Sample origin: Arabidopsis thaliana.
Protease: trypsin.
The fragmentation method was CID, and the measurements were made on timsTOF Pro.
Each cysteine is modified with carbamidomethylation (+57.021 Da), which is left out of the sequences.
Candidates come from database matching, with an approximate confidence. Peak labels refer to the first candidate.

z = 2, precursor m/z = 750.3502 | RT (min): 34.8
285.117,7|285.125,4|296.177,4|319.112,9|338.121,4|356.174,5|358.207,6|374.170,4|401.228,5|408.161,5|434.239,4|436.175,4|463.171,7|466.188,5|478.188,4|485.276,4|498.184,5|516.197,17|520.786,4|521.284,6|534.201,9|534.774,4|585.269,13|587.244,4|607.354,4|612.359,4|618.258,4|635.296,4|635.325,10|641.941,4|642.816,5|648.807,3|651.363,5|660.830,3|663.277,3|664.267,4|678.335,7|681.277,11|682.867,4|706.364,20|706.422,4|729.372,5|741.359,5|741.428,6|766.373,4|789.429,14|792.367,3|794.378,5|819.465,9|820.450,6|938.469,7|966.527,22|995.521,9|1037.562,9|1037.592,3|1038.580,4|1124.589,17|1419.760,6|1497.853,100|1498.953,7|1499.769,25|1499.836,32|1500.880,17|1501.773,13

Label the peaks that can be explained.
521.284 (y4), 635.325 (y5), 706.364 (y6), 966.527 (y8), 1037.562 (y9), 1124.589 (y10), 642.816 (y11++), 678.335 (y12++), 463.171 (b5), 534.201 (b6), 681.277 (b7), 516.197 (b6-H2O), 741.359 (precursor-H2O++), 319.112 (int ACS)

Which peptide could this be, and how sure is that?
SGACSAFLANYNPK
Confidence in the match: almost certain
Could also be: nothing close

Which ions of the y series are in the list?
y4, y5, y6, y8, y9, y10, y11 and y12.

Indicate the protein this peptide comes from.
Beta-galactosidase 1 (BGAL1, Q9SCW1), residues 376 to 389 (shared; other genes: 4).

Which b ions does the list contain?
b5, b6 and b7.

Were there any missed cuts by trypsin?
No, none.